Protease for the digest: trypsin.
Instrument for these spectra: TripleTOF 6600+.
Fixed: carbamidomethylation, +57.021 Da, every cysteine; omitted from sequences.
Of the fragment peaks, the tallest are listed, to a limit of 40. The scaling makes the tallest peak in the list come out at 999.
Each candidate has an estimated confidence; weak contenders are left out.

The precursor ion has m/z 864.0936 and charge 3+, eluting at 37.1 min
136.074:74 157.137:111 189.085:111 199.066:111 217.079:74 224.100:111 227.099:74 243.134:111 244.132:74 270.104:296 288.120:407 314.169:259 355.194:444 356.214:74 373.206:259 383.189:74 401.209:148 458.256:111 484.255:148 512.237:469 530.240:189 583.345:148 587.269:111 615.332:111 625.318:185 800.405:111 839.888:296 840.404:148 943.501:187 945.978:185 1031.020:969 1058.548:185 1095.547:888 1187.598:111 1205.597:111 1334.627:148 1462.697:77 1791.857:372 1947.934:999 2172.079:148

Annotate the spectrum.
373.206 [y3] | 943.501 [y7] | 1205.597 [y9] | 1334.627 [y10] | 1462.697 [y11] | 839.888 [y13++] | 1791.857 [y14] | 945.978 [y15++] | 1947.934 [y16] | 1031.020 [y17++] | 1095.547 [y18++] | 1187.598 [y20++] | 217.079 [b2] | 288.120 [b3] | 401.209 [b4] | 530.240 [b5] | 355.194 [y3-H2O] | 2172.079 [y18-H2O] | 270.104 [b3-H2O] | 383.189 [b4-H2O] | 512.237 [b5-H2O] | 625.318 [b6-H2O] | 189.085 [a2] | 243.134 [int(LE)] | 314.169 [int(ALE)]

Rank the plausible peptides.
ESALELGVLSEQEFDEWVRPEK
Certainty: 0.99